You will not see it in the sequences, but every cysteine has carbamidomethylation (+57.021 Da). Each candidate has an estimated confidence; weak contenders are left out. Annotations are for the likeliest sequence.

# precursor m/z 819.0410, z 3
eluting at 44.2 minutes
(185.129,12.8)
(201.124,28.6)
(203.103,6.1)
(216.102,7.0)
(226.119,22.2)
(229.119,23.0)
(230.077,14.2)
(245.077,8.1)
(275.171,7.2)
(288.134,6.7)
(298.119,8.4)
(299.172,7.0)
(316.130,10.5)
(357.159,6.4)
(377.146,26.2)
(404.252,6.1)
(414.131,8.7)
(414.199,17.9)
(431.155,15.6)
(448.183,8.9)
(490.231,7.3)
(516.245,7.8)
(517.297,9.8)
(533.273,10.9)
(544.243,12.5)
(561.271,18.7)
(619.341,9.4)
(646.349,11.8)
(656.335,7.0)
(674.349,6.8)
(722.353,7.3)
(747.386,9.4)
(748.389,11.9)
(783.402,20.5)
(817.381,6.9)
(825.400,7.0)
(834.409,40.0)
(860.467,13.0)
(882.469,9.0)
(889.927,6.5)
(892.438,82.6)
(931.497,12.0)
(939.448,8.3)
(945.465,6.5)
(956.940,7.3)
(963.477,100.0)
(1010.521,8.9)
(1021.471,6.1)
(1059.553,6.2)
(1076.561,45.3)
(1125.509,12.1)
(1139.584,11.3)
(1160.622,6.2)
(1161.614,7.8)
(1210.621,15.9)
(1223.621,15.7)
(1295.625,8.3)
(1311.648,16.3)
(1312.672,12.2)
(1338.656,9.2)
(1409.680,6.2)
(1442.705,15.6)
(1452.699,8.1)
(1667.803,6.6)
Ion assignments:
* 275.171 = y2 +QK
* 517.297 = y4 +LE
* 646.349 = y5 +E
* 783.402 = y6 +H
* 882.469 = y7 +V
* 1010.521 = y8 +Q
* 1139.584 = y9 +E
* 1210.621 = y10 +A
* 1311.648 = y11 +T
* 656.335 = y11++
* 1442.705 = y12 +M
* 1667.803 = y14 +PQ
* 834.409 = y14++
* 229.119 = b2 +VE
* 544.243 = b4 +WE
* 825.400 = y14-H2O++
* 889.927 = y15-H2O++
* 201.124 = a2
* 516.245 = a4
* 357.159 = int PQM
* 431.155 = int WED
Best hit: VEWEDEPQMTAEQVHELEQK
Confidence in the match: 99%
Could also be: none in contention
Mods: none
Formula: C105H159N27O39S
Calculated monoisotopic mass: 2454.1009 Da
Mass error: +0.1 ppm
Share of listed intensity explained: 31%
Backbone bonds with an ion: 13 of 19
Residues the ladder does not order: V1-E2, W3-E4, D5-E6, P7-Q8, L17-E18, Q19-K20

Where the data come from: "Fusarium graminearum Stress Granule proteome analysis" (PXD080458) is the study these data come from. Sampled organism(s): Fusarium graminearum. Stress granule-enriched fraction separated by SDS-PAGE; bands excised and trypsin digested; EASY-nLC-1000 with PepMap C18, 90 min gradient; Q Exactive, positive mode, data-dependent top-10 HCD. Experimental condition: extract: stress granule-enriched fraction. Digestion enzyme: trypsin. Note that the instrument was Q Exactive.